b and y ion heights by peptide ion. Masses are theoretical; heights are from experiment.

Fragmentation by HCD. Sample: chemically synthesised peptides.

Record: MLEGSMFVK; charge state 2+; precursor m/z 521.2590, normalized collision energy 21
147.113	3	y1
245.132	47	b2
246.181	2	y2
374.174	10	b3
393.250	1	y3
455.739	8	y8^2
524.290	1	y4
611.322	3	y5
668.344	26	y6
797.386	100	y7
895.405	1	b8
910.470	24	y8

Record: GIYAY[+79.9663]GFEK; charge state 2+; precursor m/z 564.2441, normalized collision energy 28
147.113	15	y1
171.113	21	b2
276.155	2	y2
334.176	10	b3
405.213	1	b4
423.224	1	y3
479.191	77	y7^2
480.245	10	y4
723.275	51	y5
794.312	74	y6
957.375	100	y7

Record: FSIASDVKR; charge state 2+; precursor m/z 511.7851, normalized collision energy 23
175.119	5	y1
235.108	30	b2
338.193	5	y6^2
348.192	10	b3
394.735	60	y7^2
402.282	5	y3
419.229	10	b4
438.251	40	y8^2
517.309	10	y4
604.341	55	y5
675.378	100	y6
788.462	40	y7
875.495	15	y8

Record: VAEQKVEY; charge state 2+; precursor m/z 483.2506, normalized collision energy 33
171.113	100	b2
182.081	88	y1
300.155	11	b3
311.124	6	y2
410.192	3	y3
428.214	12	b4
433.716	1	y7^2
538.287	75	y4
556.309	76	b5
655.377	19	b6
666.346	35	y5
784.420	15	b7
795.388	36	y6
866.425	48	y7

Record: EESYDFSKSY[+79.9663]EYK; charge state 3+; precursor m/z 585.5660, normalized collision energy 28
147.113	8	y1
259.092	4	b2
310.176	19	y2
449.191	11	y6^2
492.707	18	y7^2
566.242	46	y8^2
623.755	100	y9^2
682.248	5	y4
705.287	47	y10^2
748.803	99	y11^2
769.280	20	y5
813.324	5	y12^2
897.375	5	y6
984.407	10	y7
1131.476	4	y8
1246.503	4	y9

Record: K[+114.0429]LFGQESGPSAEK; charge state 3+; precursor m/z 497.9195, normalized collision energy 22
147.113	5	y1
266.142	25	y5^2
276.155	5	y2
280.663	1	b4^2
294.653	13	y6^2
338.169	22	y7^2
344.692	15	b5^2
347.193	4	y3
356.229	23	b2
402.690	5	y8^2
409.214	24	b6^2
434.225	7	y4
452.730	14	b7^2
466.720	3	y9^2
481.241	7	b8^2
495.230	3	y10^2
503.298	22	b3
531.277	58	y5
568.765	10	y11^2
588.299	81	y6
608.801	1	b11^2
625.307	1	y12^2
673.323	1	b12^2
675.331	100	y7
688.378	46	b5
804.373	33	y8
817.420	22	b6
904.452	4	b7
961.474	5	b8